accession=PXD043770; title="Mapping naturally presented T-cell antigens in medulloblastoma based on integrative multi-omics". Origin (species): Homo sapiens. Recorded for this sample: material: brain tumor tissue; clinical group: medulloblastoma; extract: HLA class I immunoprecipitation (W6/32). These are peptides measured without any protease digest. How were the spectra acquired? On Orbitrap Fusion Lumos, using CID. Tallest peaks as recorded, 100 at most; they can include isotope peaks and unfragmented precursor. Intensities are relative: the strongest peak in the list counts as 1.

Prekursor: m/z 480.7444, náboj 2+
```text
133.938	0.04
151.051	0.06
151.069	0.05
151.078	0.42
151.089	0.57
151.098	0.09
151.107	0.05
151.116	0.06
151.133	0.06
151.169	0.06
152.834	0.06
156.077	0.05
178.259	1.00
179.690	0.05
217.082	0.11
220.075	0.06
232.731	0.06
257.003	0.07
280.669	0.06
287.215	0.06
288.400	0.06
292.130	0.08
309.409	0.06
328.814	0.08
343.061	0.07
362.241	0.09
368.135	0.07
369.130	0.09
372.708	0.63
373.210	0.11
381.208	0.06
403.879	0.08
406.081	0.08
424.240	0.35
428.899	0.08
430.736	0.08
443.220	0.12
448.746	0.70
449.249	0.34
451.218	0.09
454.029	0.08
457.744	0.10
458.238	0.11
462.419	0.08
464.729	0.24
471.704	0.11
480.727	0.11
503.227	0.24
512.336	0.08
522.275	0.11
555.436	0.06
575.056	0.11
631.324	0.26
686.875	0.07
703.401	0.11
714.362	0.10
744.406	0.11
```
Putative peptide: SELKIM(ox)SH
P(correct): 0.95
Elemental formula: C40H69N11O14S
Theoretical neutral mass: 959.4746 Da
Precursor error: -0.4 ppm
Backbone bonds with an ion: 4 of 7
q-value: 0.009
Residues whose order the peaks leave open: S1-E2, I5-S7
Fragment assignments: y(1) at 156.077; y(4) at 503.227; y(5) at 631.324; y(6) at 744.406; y(6)²⁺ at 372.708; b(2) at 217.082; prec-CH4SO²⁺ at 448.746; y(6)²⁺ 13C at 373.210; prec-CH4SO²⁺ 13C at 449.249